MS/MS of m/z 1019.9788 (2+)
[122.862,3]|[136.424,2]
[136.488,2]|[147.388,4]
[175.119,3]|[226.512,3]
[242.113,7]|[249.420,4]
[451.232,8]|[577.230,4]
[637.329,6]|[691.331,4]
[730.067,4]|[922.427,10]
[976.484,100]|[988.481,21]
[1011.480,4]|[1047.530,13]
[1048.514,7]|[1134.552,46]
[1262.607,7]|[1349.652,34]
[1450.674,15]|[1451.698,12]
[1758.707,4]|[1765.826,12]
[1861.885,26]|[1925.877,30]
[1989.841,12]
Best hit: IPGSSM[Oxidation]TSQSAPQNSVFER, 99%
PTMs: oxidation on M6
Calculated monoisotopic mass: 2037.9426 Da
Error: +0.2 ppm
Species: Trichoplusia ni
Fragment ions:
[122.862,3] <?>|[136.424,2] <?>
[136.488,2] <?>|[147.388,4] <?>
[175.119,3] <y1+>|[226.512,3] <?>
[242.113,7] <int(PGS)>|[249.420,4] <?>
[451.232,8] <y3+>|[577.230,4] <int(PGSSM[Oxidation]T)>
[637.329,6] <y5+>|[691.331,4] <?>
[730.067,4] <?>|[922.427,10] <?>
[976.484,100] <y8+>|[988.481,21] <?>
[1011.480,4] <prec-NH3++>|[1047.530,13] <y9+>
[1048.514,7] <?>|[1134.552,46] <y10+>
[1262.607,7] <y11+>|[1349.652,34] <y12+>
[1450.674,15] <y13+>|[1451.698,12] <?>
[1758.707,4] <?>|[1765.826,12] <?>
[1861.885,26] <?>|[1925.877,30] <y18+>
[1989.841,12] <?>

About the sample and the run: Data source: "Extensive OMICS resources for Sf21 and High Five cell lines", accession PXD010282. The study's record names Spodoptera frugiperda and Trichoplusia ni. The sample: strain: High Five; material: cells; extract: tryptic peptides, high pH reversed-phase prefractionated; method: MaxQuant Andromeda peak list, HCD FTMS. Protein digestion was performed with trypsin. Fragments with a clear isotope pattern were recalculated as singly charged ions.